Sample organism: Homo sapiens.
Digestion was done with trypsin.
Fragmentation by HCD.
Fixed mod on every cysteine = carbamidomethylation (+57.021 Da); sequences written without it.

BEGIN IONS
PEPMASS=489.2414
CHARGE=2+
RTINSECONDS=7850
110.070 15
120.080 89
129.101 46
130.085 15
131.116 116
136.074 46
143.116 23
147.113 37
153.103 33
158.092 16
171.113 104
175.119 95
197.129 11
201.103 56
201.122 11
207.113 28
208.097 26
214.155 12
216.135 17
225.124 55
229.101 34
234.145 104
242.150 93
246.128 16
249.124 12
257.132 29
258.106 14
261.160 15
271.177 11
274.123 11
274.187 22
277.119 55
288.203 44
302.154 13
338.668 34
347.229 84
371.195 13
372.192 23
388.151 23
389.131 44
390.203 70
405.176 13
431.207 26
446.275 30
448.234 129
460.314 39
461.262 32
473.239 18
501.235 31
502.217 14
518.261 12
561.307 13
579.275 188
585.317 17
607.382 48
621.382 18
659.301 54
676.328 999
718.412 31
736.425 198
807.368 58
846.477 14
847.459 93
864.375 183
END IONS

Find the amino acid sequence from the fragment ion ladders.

The neutral mass calculated from the precursor m/z 489.2414 and charge 2+ is 976.468 Da.

Take water plus a proton (19.018) as the start and read the y series from the C-terminus:
y1 175.119: +156.101 = R
y2 288.203: +113.084 = L/I
y3 448.234: +160.031 = C(+57.02)
y4 579.275: +131.041 = M
y5 676.328: +97.053 = P
y6 807.368: +131.040 = M
From: last y ion; to: whole peptide (MH+); difference: 170.11 = a gap that may be A + V, or G + L/I (this step gives no order)

Start at 1.007 (a proton) and follow the b series from the N-terminus:
b2 171.113: +170.106 = a gap that may be A + V, or G + L/I (this step gives no order)
b3 302.154: +131.041 = M

Putting the steps together: {170.106}MPMCLR. This is not a full sequence. L = Leu or Ile.

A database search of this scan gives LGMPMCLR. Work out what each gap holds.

170.106 = LG (calculated 170.106)
The peptide's calculated mass is 976.466 Da.

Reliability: very high
Fragment ions: a2+ at 143.116, b2-H2O+ at 153.103, y1-NH3+ at 158.092, b2+ at 171.113, y1+ at 175.119, internal MP at 229.101, internal CL-CO at 246.128, y2-NH3+ at 271.177, internal CL at 274.123, y2+ at 288.203, b3+ at 302.154, y5++ at 338.668, internal PMC at 389.131, y3-NH3+ at 431.207, y3+ at 448.234, internal PMCL at 502.217, y4+ at 579.275, y5-NH3+ at 659.301, y5+ at 676.328, y6+ at 807.368